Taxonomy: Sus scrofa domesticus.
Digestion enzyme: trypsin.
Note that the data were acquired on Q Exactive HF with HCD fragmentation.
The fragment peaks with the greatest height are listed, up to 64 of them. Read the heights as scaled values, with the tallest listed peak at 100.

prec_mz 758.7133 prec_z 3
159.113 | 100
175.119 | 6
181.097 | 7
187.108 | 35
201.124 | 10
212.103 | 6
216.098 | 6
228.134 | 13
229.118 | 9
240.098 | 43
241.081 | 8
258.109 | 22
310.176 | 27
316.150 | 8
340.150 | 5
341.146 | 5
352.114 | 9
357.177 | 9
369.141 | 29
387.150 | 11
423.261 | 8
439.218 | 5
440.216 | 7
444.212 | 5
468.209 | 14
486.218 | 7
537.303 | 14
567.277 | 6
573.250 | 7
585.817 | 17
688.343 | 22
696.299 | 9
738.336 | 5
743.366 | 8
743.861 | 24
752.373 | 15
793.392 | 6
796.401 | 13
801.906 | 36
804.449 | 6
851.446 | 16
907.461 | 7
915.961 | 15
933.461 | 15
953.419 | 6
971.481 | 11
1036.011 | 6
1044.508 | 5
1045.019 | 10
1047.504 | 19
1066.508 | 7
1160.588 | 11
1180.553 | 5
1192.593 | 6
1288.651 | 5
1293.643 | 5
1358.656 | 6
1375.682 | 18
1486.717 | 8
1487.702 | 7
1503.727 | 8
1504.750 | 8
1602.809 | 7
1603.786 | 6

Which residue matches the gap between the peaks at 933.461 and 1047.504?
Peak-to-peak difference 114.043; matches asparagine (N), residue mass 114.043.

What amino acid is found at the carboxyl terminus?
K, lysine.

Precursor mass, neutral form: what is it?
Computed: 2273.118 Da. Method: (m/z − 1.00728) × 3.

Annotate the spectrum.
310.176	y2
423.261	y3
537.303	y4
796.401	y6
933.461	y7
1047.504	y8
1160.588	y9
1288.651	y10
1375.682	y11
688.343	y11++
1503.727	y12
752.373	y12++
1602.809	y13
801.906	y13++
851.446	y14++
915.961	y15++
1044.508	y17++
187.108	b2
316.150	b3
444.212	b4
573.250	b5
1358.656	y11-NH3
1486.717	y12-NH3
743.366	y12-H2O++
743.861	y12-NH3++
793.392	y13-NH3++
971.481	y16-NH3++
159.113	a2
201.124	VE-CO internal
216.098	QS internal
228.134	VQ internal
229.118	VE internal
240.098	EQ-H2O internal
258.109	EQ internal
357.177	VEQ internal
369.141	EQE-H2O internal
387.150	EQE internal
486.218	VEQE internal
1045.019	y17++ 13C

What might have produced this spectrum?
SVEQEVVQSQLNHC[Carbamidomethyl]VNLYK [99%]

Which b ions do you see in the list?
b2, b3, b4 and b5.